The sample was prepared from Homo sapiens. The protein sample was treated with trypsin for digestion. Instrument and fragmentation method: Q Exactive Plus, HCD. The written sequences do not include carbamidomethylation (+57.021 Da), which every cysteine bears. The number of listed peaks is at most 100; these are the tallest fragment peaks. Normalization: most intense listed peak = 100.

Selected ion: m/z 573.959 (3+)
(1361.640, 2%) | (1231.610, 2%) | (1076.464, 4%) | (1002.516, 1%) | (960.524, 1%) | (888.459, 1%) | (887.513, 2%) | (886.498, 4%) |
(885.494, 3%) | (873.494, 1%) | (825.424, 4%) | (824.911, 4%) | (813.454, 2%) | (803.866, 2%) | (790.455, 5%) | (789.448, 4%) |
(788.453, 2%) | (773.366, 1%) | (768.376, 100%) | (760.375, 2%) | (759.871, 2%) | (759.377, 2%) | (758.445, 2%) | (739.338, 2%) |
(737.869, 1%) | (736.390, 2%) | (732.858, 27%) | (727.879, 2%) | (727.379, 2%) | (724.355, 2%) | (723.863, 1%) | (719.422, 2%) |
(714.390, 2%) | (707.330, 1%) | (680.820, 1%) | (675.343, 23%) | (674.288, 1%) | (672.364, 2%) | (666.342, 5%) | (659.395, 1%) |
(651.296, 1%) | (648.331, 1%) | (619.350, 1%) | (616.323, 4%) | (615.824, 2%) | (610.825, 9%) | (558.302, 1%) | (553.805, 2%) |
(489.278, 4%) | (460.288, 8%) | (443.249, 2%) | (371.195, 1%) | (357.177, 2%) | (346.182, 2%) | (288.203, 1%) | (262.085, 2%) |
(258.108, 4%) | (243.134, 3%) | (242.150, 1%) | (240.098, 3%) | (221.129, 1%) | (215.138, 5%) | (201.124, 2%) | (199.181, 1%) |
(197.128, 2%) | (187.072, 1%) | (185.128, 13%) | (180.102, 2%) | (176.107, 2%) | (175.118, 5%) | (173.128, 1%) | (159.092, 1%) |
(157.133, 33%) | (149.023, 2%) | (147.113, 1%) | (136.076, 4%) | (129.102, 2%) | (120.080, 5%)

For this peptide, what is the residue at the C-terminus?
It is arginine (R).

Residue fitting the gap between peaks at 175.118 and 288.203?
The observed gap, 113.085, agrees with the residue mass of leucine or isoleucine (L/I), 113.084.

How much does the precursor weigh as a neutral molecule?
That works out to 1718.855 Da: (m/z − 1.00728) × 3.

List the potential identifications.
ALADENEFVRDTALR
Confidence: 99%

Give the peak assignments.
Imm-F = 120.080, a2 = 157.133, y1 = 175.118, b2 = 185.128, internal AD = 187.072, y2 = 288.203, b4 = 371.195, y4 = 460.288, y8(2+) = 489.278, y9(2+) = 553.805, y10(2+) = 610.825, y11-H2O(2+) = 666.342, y11(2+) = 675.343, y6-NH3 = 714.390, y12-H2O(2+) = 723.863, y12-NH3(2+) = 724.355, y12(2+) = 732.858, y13-H2O(2+) = 759.377, y13-NH3(2+) = 759.871, y13-NH3(2+) 13C = 760.375, y13(2+) = 768.376, b14(2+) = 773.366, y7-NH3 = 813.454, y14(2+) = 824.911, y8-NH3 = 960.524, b12 = 1361.640